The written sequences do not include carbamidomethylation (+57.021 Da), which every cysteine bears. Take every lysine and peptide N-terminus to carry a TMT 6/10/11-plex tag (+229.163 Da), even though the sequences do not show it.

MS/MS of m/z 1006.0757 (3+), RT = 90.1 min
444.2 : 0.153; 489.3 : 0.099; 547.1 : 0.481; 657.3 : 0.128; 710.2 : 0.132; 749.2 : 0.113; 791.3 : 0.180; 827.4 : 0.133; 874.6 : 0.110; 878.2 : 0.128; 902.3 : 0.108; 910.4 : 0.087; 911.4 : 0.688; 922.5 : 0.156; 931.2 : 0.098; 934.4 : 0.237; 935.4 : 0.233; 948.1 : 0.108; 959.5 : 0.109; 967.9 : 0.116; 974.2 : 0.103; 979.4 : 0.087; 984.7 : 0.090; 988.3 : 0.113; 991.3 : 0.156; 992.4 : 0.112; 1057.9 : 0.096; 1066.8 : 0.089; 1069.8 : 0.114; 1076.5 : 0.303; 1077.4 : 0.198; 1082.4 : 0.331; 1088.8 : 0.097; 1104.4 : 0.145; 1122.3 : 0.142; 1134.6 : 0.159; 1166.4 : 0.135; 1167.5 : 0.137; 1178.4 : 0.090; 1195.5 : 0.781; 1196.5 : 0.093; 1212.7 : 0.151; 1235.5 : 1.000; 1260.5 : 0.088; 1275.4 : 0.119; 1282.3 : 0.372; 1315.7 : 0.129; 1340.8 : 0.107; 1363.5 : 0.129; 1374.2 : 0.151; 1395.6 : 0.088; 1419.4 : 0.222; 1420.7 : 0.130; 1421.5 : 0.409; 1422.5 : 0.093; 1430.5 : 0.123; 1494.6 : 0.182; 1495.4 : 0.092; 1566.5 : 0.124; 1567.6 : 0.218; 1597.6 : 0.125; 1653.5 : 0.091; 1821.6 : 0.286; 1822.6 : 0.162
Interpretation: CVSTNMCIPASFHCDEESDCPDR, almost certain
Modified residues: only the fixed ones
Formula: C117[13C]4H187N34[15N]O45S5
Calculated mass: 3015.2128 Da
Precursor mass error: -2.5 ppm
Backbone bonds with an ion: 14 of 22
From protein: Basement membrane-specific heparan sulfate proteoglycan core protein (HSPG2, P98160)
Residues: 375-397
Taxon: Homo sapiens
Neutral mass: 3015.205 Da
Explained peaks:
444.2 : 0.153 n/a; 489.3 : 0.099 b2; 547.1 : 0.481 y4; 657.3 : 0.128 n/a; 710.2 : 0.132 y11 2+; 749.2 : 0.113 y6; 791.3 : 0.180 b5; 827.4 : 0.133 y13 2+; 874.6 : 0.110 n/a; 878.2 : 0.128 y7; 902.3 : 0.108 y15-H2O 2+; 910.4 : 0.087 n/a; 911.4 : 0.688 y15 2+; 922.5 : 0.156 n/a; 931.2 : 0.098 n/a; 934.4 : 0.237 n/a; 935.4 : 0.233 n/a; 948.1 : 0.108 b14 2+; 959.5 : 0.109 n/a; 967.9 : 0.116 y16 2+; 974.2 : 0.103 n/a; 979.4 : 0.087 n/a; 984.7 : 0.090 n/a; 988.3 : 0.113 n/a; 991.3 : 0.156 n/a; 992.4 : 0.112 n/a; 1057.9 : 0.096 n/a; 1066.8 : 0.089 n/a; 1069.8 : 0.114 b16 2+; 1076.5 : 0.303 n/a; 1077.4 : 0.198 n/a; 1082.4 : 0.331 b7; 1088.8 : 0.097 n/a; 1104.4 : 0.145 n/a; 1122.3 : 0.142 y9; 1134.6 : 0.159 b17 2+; 1166.4 : 0.135 n/a; 1167.5 : 0.137 a8; 1178.4 : 0.090 b18 2+ or b8-NH3; 1195.5 : 0.781 b8; 1196.5 : 0.093 b8 isotope; 1212.7 : 0.151 n/a; 1235.5 : 1.000 b19 2+; 1260.5 : 0.088 n/a; 1275.4 : 0.119 n/a; 1282.3 : 0.372 y10; 1315.7 : 0.129 b20 2+; 1340.8 : 0.107 n/a; 1363.5 : 0.129 b10; 1374.2 : 0.151 n/a; 1395.6 : 0.088 n/a; 1419.4 : 0.222 y11; 1420.7 : 0.130 n/a; 1421.5 : 0.409 b22 2+; 1422.5 : 0.093 n/a; 1430.5 : 0.123 n/a; 1494.6 : 0.182 n/a; 1495.4 : 0.092 n/a; 1566.5 : 0.124 y12; 1567.6 : 0.218 n/a; 1597.6 : 0.125 b12; 1653.5 : 0.091 y13; 1821.6 : 0.286 y15; 1822.6 : 0.162 y15 isotope

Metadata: Sample: Homo sapiens. Digestion enzyme: trypsin. Acquisition details: instrument Orbitrap Fusion, fragmentation CID. Low-resolution MS/MS; allow 0.5 m/z on fragment masses.